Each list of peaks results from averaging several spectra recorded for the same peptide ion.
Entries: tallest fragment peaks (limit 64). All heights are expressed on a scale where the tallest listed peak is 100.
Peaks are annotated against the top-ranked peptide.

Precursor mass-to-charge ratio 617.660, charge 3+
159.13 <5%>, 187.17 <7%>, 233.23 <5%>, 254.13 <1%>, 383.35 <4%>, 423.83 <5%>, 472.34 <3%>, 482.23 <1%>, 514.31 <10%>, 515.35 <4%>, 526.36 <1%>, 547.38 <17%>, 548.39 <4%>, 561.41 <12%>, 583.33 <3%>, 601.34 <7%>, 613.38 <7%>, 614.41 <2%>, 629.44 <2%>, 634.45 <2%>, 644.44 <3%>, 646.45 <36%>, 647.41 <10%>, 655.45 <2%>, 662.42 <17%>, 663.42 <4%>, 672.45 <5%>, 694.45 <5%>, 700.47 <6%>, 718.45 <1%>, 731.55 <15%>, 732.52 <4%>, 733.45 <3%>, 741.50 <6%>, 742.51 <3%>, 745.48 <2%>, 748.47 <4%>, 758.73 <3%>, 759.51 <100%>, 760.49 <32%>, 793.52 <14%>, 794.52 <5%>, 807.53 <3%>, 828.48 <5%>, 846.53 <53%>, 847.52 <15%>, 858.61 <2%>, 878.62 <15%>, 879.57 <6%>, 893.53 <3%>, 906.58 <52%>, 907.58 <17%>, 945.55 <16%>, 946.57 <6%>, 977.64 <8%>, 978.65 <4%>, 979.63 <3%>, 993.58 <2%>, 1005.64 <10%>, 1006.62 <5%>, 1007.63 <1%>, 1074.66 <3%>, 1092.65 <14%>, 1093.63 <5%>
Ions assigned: 759.51 -> y7 or b7, 846.53 -> y8, 906.58 -> b8, 646.45 -> b6, 907.58 -> b8 isotope, 547.38 -> b5, 662.42 -> y6, 945.55 -> y9, 847.52 -> y8 isotope, 731.55 -> a7, 878.62 -> a8, 1092.65 -> y10 or b10, 561.41 -> y5, 647.41 -> b6 isotope, 1005.64 -> b9, 977.64 -> a9, 946.57 -> y9 isotope, 423.83 -> y8^2+, 828.48 -> y8-H2O, 1006.62 -> b9 isotope, 663.42 -> y6 isotope, 548.39 -> b5 isotope
Match: GGRFEVIFVSPTGEEVK, 99%
Bond coverage: 6 of 16

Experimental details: The sample analysed here came from Zea mays. Peptide fragmentation: HCD. The fragment scans are low resolution (about ±0.5 m/z).